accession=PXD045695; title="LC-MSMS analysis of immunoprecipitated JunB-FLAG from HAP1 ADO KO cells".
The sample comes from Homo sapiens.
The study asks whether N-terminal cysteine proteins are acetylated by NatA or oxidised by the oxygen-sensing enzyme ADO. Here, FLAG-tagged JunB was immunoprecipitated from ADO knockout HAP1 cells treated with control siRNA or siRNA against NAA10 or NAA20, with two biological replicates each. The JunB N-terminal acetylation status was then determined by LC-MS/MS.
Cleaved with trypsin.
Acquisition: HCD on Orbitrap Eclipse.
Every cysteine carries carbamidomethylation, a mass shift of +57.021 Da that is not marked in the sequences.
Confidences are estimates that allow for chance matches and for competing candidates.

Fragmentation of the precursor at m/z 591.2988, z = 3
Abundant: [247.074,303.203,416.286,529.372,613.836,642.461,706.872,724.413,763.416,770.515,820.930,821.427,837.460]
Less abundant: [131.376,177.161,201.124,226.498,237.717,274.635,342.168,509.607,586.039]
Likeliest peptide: MDLGECTKIHDLALR - fairly confident, 90%
Mods: only the fixed ones
Chemical formula: C74H126N22O24S2
Matched intensity: 47%
Bond coverage: 5 of 14
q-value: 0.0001
Measured neutral mass: 1770.875 Da
Order not fixed by the main ion series: G4-E5, C6-I9, H10-R15
Identified fragments:
247.074  b2
613.836  y10++
706.872  y12++
724.413  y6
763.416  y13++
820.930  y14++
821.427  y14++ isotope